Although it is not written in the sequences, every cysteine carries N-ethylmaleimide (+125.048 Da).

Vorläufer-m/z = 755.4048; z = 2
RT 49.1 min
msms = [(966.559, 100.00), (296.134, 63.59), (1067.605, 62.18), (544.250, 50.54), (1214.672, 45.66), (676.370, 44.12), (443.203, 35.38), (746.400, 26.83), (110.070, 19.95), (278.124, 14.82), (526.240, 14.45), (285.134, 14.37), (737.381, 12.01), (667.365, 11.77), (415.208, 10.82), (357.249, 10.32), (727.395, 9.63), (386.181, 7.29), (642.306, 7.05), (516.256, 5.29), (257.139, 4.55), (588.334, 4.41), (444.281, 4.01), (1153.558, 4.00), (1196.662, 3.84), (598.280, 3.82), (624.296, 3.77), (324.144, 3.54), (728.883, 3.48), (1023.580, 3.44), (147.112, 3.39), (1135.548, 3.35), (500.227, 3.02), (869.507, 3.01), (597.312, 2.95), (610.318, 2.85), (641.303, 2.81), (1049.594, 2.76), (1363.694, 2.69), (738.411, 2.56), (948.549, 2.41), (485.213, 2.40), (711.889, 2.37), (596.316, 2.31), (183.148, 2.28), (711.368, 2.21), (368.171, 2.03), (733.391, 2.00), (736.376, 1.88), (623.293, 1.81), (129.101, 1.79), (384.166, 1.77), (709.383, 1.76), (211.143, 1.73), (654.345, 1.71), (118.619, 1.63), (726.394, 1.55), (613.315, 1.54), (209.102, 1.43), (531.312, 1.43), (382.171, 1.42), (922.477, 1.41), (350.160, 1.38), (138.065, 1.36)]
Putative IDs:
  SAHFTPIPAGSSPLK, 99%
Elemental formula: C69H108N18O20 | Monoisotopic mass: 1508.7987 Da | Intensity explained: 88% | Backbone bonds with an ion: 11 of 14 | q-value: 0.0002 | Observed mass: 1508.795 Da | Residues whose order the peaks leave open: I7-A9, P13-L14
Ions assigned:
ion	m/z
imm. H	110.07
y1-H2O	129.10
y1	147.11
int PI-CO	183.15
int AH	209.10
int PI	211.14
int HF-CO	257.14
b3-H2O	278.12
int HF	285.13
b3	296.13
y3	357.25
int HFT-H2O	368.17
int HFT	386.18
a4	415.21
b4	443.20
y4	444.28
a5	516.26
b5-H2O	526.24
y5	531.31
b5	544.25
y6	588.33
b6-H2O	623.29
b6	641.30
y13-H2O^2+	667.37
y13^2+	676.37
y14^2+	711.89
b7-H2O	736.38
y8-H2O	738.41
precursor-H2O^2+	746.40
y9	869.51
b9	922.48
y10-H2O	948.55
y10	966.56
y11-H2O	1049.59
y11	1067.61
b12-H2O	1135.55
b12	1153.56
y12-H2O	1196.66
y12	1214.67
b14	1363.69

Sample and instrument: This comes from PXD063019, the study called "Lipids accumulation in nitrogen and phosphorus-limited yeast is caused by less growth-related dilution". The study's record names Yarrowia lipolytica and Rhodotorula toruloides. Sample conditions: strain: IFO0880; material: cells; method: label-free data-dependent acquisition, Orbitrap Fusion Lumos. The sample was digested using trypsin. Precursor fragmentation: HCD.